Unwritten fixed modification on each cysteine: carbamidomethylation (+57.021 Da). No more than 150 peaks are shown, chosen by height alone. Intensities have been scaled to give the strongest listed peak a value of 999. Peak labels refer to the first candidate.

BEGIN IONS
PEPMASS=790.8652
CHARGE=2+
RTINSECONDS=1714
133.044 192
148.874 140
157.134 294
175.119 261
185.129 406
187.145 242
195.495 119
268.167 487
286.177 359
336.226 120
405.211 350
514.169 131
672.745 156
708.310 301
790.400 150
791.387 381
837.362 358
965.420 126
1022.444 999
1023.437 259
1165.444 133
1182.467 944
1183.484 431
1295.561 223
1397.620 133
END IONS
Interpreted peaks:
133.04  C(cam) immonium
157.13  a(2)
175.12  y(1)
185.13  b(2)
268.17  b(3)-H2O
286.18  b(3)
405.21  y(3)
708.31  y(6)
837.36  y(7)
965.42  y(8)
1022.44  y(9)
1165.44  y(10)-NH3
1182.47  y(10)
1295.56  y(11)
Peptide matches: {"LATLCGQESTDTER": "99%"}
PTMs: only the fixed ones; Calculated mass: 1579.7148 Da; Intensity explained: 71%; Bonds covered: 9 of 13; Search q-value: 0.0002; Taxon: Homo sapiens; Neutral mass: 1579.716 Da; Order not shown by the fragments: L1-A2, S9-D11, T12-E13

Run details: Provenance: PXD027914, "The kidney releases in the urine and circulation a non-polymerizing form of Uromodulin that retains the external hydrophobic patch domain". Sample species: Homo sapiens. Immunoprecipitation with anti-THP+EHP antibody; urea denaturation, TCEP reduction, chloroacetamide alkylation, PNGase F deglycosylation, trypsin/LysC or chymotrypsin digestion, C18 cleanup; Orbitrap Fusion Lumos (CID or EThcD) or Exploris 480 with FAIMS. The enzyme used for digestion was trypsin. The experiment used HCD for fragmentation.